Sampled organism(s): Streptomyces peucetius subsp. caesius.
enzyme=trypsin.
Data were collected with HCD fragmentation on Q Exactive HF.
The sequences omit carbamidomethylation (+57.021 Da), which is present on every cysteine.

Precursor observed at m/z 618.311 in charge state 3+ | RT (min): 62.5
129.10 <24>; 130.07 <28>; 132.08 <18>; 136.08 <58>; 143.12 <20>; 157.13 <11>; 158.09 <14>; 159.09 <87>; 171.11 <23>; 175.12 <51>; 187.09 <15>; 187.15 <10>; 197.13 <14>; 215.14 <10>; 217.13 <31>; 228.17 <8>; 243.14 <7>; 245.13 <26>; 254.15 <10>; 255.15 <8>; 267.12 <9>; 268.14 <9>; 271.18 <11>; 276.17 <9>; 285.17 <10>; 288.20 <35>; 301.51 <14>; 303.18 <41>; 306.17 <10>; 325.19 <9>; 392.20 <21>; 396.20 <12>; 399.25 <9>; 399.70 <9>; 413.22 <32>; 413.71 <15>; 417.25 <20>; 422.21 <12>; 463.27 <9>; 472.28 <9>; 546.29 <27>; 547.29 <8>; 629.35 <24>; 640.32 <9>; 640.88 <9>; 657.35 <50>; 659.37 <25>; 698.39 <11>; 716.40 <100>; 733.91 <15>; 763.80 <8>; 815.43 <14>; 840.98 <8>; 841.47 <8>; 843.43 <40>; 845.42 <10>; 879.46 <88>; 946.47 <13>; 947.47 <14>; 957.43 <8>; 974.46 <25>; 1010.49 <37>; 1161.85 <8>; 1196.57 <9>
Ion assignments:
175.12  y(1) +R
288.20  y(2) +L
417.25  y(3) +E
546.29  y(4) +E
659.37  y(5) +L
716.40  y(6) +G
879.46  y(7) +Y
1010.49  y(8) +M
1196.57  y(9) +W
285.17  b(2) +QR
413.22  b(3) +Q
657.35  b(5) +PF
843.43  b(6) +W
422.21  b(6)^2
974.46  b(7) +M
158.09  y(1)-17
271.18  y(2)-17
698.39  y(6)-18
268.14  b(2)-17
396.20  b(3)-17
640.32  b(5)-17
413.71  b(6)-17^2
957.43  b(7)-17
629.35  a(5)
815.43  a(6)
946.47  a(7)
143.12  int GL-28
171.11  int GL
215.14  int LE-28
217.13  int PF-28
243.14  int LE
245.13  int PF
136.08  immonium Y
159.09  immonium W
Suggested sequence: QRQPFWMYGLEELR - secure, 99%
Chemical formula: C85H125N23O22S
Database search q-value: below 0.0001
Measured neutral mass: 1851.911 Da
Order not fixed by the main ion series: Q1-R2, P4-F5